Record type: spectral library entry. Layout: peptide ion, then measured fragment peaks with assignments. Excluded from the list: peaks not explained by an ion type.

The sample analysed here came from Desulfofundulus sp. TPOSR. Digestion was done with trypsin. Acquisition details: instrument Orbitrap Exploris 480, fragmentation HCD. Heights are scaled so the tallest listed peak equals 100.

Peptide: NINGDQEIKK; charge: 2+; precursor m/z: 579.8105
129.103/9 = y1-18
130.087/3 = y1-17
147.113/8 = y1
200.140/100 = a2
211.109/2 = b2-17
215.141/2 = internal-EI-28
228.135/23 = b2
242.187/2 = internal-IK
243.135/2 = internal-EI
257.199/2 = y2-18
275.209/8 = y2
342.178/3 = b3
388.293/5 = y3
415.157/2 = internal-NGDQ
430.158/2 = internal-GDQE
457.735/3 = y8-17^2
466.248/11 = y8^2
517.339/3 = y4
522.791/6 = y9^2
571.301/6 = p-17^2
628.373/2 = y5-17
645.397/8 = y5
760.423/4 = y6
771.324/2 = b7
817.445/24 = y7
913.477/4 = y8-18
914.464/15 = y8-17
931.489/91 = y8
1044.571/2 = y9
Reliability: 99%

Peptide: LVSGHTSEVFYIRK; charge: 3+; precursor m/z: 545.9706
110.072/29 = immonium H
120.081/32 = immonium F
129.103/12 = y1-18
136.076/12 = immonium Y
185.166/100 = a2
195.089/7 = internal-GH
213.161/20 = b2
239.114/6 = internal-HT
264.110/6 = internal-SGH-18
282.121/23 = internal-SGH
303.214/8 = y2
363.720/10 = y5^2
383.168/16 = internal-SGHT
416.301/19 = y3
475.249/6 = y12^3
539.960/28 = p-18^3
579.363/44 = y4
631.339/15 = y10-18^2
640.344/23 = y10^2
659.852/6 = y11-18^2
668.856/8 = y11^2
703.368/32 = y12-18^2
712.371/66 = y12^2
726.432/47 = y5
752.905/7 = y13-18^2
753.400/8 = y13-17^2
761.910/20 = y13^2
762.409/21 = y13^2 M+1
793.382/7 = b8-18
811.396/17 = b8
825.501/15 = y6
910.463/9 = b9
954.551/11 = y7
1041.577/30 = y8
1142.626/38 = y9
Reliability: 99%